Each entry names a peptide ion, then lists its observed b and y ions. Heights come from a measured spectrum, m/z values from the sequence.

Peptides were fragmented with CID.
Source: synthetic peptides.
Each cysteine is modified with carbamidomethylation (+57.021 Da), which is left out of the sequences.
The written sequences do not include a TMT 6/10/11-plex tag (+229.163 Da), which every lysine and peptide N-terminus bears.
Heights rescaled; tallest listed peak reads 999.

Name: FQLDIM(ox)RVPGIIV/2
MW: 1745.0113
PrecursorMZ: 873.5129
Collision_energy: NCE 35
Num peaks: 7
498.329 143 y5
701.889 143 b10²⁺
733.408 856 b4
758.431 714 b11²⁺
814.973 999 b12²⁺
1013.618 428 y9
1248.697 285 b8

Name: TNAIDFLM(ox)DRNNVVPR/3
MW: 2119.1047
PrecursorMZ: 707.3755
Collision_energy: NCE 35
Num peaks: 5
427.751 444 y7²⁺
688.859 666 y11²⁺
744.409 999 b5
875.443 111 b13²⁺
924.977 222 b14²⁺

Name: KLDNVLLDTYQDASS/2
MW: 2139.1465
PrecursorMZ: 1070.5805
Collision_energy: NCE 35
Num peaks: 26
507.205 20 y5
587.428 110 b1
627.913 110 b7²⁺
670.268 10 y6
685.426 410 b8²⁺
700.512 90 b2
735.950 50 b9²⁺
771.316 40 y7
815.539 979 b3
817.482 180 b10²⁺
881.511 250 b11²⁺
886.342 10 y8
929.582 90 b4
939.025 999 b12²⁺
974.543 400 b13²⁺
999.427 30 y9
1018.059 370 b14²⁺
1028.651 110 b5
1112.511 20 y10
1141.734 100 b6
1211.579 10 y11
1254.819 100 b7
1325.622 60 y12
1369.846 150 b8
1470.893 30 b9
1633.957 30 b10